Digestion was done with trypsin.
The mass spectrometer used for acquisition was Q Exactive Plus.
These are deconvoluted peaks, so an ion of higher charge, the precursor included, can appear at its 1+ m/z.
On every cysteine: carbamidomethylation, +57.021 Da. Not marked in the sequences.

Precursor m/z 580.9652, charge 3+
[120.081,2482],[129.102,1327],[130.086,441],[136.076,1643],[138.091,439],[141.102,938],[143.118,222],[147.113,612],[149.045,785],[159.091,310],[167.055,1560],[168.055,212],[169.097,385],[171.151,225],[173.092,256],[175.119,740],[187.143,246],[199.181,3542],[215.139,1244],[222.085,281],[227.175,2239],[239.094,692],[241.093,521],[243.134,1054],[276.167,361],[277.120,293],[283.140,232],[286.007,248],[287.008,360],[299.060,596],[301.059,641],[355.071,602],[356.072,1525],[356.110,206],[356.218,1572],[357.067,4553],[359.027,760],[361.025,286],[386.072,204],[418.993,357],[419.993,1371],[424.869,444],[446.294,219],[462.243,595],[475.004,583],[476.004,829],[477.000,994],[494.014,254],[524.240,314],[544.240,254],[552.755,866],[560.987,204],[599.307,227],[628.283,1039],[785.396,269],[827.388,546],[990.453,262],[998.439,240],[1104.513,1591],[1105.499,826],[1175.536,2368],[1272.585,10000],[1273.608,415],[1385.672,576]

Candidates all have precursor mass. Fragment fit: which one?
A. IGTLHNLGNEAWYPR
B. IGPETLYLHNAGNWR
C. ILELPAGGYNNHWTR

ILELPAGGYNNHWTR, labeled C.

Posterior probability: 99%
Peaks accounted for: Imm-Y at 136.076, internal PA-28 at 141.102, Imm-W at 159.091, internal PA at 169.097, y1 at 175.119, a2 at 199.181, internal LE-28 at 215.139, b2 at 227.175, internal LE at 243.134, y2 at 276.167, internal PAGG at 283.140, b3 at 356.218, y3 at 462.243, y8^2 at 524.240, y9-17^2 at 544.240, y9^2 at 552.755, y4 at 599.307, y11-17^2 at 628.283, y6 at 827.388, y7 at 990.453, y10 at 1175.536, y11 at 1272.585, y12 at 1385.672